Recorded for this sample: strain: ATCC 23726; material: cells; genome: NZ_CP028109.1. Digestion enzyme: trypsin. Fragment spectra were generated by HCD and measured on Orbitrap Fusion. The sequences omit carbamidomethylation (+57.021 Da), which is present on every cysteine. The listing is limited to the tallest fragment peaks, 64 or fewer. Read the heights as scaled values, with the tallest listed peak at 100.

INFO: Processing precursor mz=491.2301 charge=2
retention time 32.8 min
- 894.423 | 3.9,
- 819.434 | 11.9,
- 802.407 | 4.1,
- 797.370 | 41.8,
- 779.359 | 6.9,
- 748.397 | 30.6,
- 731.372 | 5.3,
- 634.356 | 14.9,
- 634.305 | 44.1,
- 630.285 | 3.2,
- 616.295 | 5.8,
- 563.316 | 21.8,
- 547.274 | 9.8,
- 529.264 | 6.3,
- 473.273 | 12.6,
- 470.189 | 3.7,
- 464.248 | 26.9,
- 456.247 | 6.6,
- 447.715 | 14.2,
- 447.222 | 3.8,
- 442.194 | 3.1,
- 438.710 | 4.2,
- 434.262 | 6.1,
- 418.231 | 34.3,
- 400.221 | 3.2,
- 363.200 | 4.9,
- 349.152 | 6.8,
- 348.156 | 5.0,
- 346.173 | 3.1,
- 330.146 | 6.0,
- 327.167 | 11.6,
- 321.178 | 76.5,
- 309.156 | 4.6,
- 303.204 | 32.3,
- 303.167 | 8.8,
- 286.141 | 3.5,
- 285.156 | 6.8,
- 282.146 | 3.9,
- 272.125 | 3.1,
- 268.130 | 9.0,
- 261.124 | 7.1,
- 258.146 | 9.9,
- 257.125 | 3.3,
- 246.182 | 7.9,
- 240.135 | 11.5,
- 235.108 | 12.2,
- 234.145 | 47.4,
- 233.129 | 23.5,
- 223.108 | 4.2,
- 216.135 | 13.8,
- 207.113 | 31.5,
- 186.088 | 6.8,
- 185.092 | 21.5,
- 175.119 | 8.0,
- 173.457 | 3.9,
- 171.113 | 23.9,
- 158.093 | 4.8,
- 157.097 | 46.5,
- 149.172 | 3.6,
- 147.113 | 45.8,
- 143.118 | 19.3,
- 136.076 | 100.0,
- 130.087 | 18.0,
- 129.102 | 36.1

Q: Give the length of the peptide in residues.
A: 9 amino acid residues.

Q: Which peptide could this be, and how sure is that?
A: {"SPYSEN(+0.98)GVK": 0.99}

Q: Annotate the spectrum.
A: y1 +K at 147.113; y2 +V at 246.182; y3 +G at 303.204; y4 +N(+0.98) at 418.231; y5 +E at 547.274; y6 +S at 634.305; y7 +Y at 797.370; y8 +P at 894.423; y8^2 at 447.715; b2 +SP at 185.092; b3 +Y at 348.156; y1-H2O at 129.102; y1-NH3 at 130.087; y4-H2O at 400.221; y5-H2O at 529.264; y6-H2O at 616.295; y7-H2O at 779.359; y8-H2O^2 at 438.710; b3-H2O at 330.146; a2 at 157.097; internal PY-CO at 233.129; internal PY at 261.124; internal N(+0.98)GV at 272.125; imm. Y at 136.076

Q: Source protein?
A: Chaperone protein HtpG (htpG, Q8RGH4), residues 142 to 150.

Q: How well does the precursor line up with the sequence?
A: The deviation from the calculated m/z of 491.2298 is +0.6 ppm.

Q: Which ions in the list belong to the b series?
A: b2 and b3.

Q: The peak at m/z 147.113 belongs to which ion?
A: The ion at m/z 147.113 is y1, corresponding to the last residue (K), charge 1+.